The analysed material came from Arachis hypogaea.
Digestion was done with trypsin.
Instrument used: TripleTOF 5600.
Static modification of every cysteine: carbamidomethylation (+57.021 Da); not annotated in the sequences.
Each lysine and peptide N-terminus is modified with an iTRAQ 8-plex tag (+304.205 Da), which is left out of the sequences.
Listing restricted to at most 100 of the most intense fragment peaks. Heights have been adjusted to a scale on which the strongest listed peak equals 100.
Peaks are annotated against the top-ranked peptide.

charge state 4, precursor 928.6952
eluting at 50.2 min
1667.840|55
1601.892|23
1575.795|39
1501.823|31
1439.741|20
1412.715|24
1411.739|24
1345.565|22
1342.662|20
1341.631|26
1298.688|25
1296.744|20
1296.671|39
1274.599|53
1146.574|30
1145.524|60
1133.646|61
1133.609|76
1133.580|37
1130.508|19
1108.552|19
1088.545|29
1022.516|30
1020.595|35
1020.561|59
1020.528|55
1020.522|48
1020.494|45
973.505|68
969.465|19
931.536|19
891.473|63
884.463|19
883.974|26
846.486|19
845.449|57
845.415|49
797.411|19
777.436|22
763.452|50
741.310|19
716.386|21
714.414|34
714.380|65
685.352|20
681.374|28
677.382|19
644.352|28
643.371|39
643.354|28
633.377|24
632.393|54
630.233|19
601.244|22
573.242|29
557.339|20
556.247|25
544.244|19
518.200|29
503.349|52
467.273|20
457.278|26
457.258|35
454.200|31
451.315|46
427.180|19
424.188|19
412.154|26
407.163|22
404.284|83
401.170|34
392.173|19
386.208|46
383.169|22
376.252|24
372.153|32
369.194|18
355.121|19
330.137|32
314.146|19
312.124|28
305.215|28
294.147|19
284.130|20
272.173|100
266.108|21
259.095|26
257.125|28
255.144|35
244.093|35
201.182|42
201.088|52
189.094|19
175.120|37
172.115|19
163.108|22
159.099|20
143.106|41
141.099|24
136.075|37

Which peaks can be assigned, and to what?
mz,ion
136.075,immonium Y
175.120,y1
244.093,int DGA
255.144,y2-NH3
272.173,y2
305.215,tag ion
369.194,y3-NH3
372.153,int DQQ
386.208,y3
401.170,int AEEA
404.284,b1
457.258,y4
503.349,b2
632.393,b3
643.354,y6
714.380,y7
845.415,y8
973.505,y10
1020.528,b6
1133.609,b7
1145.524,y12
1274.599,y13
1296.671,b8
1667.840,b11

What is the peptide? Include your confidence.
#1 VVEMQEIYDQQVAEEAAEAEGDGAMASVANPR [0.99]

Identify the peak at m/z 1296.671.
The signal at m/z 1296.671 is annotated b8: the first 8 residues (VVEMQEIY), charge 1+.

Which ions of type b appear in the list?
b1, b2, b3, b6, b7, b8 and b11.